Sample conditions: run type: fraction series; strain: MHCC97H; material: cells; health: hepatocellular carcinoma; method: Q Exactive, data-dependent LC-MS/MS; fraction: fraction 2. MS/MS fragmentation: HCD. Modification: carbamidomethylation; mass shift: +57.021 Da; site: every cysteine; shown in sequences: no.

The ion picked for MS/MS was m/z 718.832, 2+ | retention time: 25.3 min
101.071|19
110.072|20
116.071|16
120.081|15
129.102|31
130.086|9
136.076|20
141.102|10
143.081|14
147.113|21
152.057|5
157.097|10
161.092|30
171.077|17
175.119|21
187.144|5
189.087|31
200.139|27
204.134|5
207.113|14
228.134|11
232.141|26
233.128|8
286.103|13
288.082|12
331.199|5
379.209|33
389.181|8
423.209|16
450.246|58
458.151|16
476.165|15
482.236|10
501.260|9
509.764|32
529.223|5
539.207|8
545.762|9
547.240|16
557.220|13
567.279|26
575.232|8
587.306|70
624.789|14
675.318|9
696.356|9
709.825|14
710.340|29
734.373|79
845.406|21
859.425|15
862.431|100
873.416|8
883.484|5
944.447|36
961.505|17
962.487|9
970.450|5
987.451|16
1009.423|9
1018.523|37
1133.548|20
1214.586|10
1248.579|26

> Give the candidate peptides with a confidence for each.
STDDGVQFHAFGR [99%]

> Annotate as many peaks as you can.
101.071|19 immonium Q
110.072|20 immonium H
116.071|16 unassigned
120.081|15 immonium F
129.102|31 GV-28 internal
130.086|9 unassigned
136.076|20 unassigned
141.102|10 unassigned
143.081|14 unassigned
147.113|21 unassigned
152.057|5 unassigned
157.097|10 GV internal
161.092|30 a2
171.077|17 b2-18
175.119|21 y1
187.144|5 unassigned
189.087|31 b2
200.139|27 VQ-28 internal
204.134|5 unassigned
207.113|14 unassigned
228.134|11 VQ internal
232.141|26 y2
233.128|8 unassigned
286.103|13 b3-18
288.082|12 DDG internal
331.199|5 unassigned
379.209|33 y3
389.181|8 unassigned
423.209|16 y7-17^2
450.246|58 y4
458.151|16 b5-18
476.165|15 b5
482.236|10 unassigned
501.260|9 unassigned
509.764|32 y9^2
529.223|5 unassigned
539.207|8 unassigned
545.762|9 unassigned
547.240|16 a6
557.220|13 b6-18
567.279|26 y10^2
575.232|8 b6
587.306|70 y5
624.789|14 y11^2
675.318|9 y12^2
696.356|9 unassigned
709.825|14 precursor-18^2
710.340|29 unassigned
734.373|79 y6
845.406|21 y7-17
859.425|15 unassigned
862.431|100 y7
873.416|8 unassigned
883.484|5 unassigned
944.447|36 unassigned
961.505|17 y8
962.487|9 unassigned
970.450|5 unassigned
987.451|16 unassigned
1009.423|9 unassigned
1018.523|37 y9
1133.548|20 y10
1214.586|10 unassigned
1248.579|26 y11

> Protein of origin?
116 kDa U5 small nuclear ribonucleoprotein component (EFTUD2, Q15029), residues 483 to 495.

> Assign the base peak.
Ion y7 is the peak at m/z 862.431: the last 7 residues (QFHAFGR), charge 1+.